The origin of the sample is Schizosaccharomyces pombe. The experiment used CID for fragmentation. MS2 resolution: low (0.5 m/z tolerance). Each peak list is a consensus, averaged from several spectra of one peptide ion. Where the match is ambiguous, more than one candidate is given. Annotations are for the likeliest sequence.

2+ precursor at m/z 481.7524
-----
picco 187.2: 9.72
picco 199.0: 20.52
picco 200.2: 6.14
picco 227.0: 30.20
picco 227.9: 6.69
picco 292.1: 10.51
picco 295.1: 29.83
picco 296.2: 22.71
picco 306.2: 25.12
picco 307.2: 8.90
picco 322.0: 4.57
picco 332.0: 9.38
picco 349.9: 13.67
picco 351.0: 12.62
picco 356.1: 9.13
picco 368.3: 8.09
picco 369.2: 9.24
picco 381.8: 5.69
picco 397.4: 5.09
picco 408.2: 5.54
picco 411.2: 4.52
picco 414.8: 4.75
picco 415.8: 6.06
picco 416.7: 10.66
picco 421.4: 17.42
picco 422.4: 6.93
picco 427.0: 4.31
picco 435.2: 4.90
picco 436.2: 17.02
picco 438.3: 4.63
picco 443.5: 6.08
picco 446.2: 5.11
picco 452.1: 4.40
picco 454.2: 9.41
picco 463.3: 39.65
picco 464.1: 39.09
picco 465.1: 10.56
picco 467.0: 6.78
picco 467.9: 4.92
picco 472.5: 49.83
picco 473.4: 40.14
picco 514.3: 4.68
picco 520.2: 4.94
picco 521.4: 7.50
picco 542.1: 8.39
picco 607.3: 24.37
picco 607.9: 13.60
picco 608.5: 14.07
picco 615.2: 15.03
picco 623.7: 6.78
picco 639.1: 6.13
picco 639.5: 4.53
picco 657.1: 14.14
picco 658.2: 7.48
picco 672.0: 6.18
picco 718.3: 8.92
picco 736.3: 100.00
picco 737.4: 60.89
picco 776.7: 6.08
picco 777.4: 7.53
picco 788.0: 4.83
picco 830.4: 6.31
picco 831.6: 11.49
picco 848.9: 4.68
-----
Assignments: 306.2 [y2 +MR] | 421.4 [y3 +D] | 520.2 [y4 +V] | 607.3 [y5 +S] | 736.3 [y6 +E] | 227.0 [b2 +LL] | 356.1 [b3 +E] | 718.3 [y6-H2O] | 199.0 [a2] | 514.3 [a5] | 472.5 [precursor-H2O 2+] | 422.4 [y3 iso1] | 737.4 [y6 iso1]
Proposed sequence: LLESVDMR
Estimated probability: 0.99
Alternative assignments: n/a
PTMs: none; Formula: C40H71N11O14S; Calculated monoisotopic mass: 961.4903 Da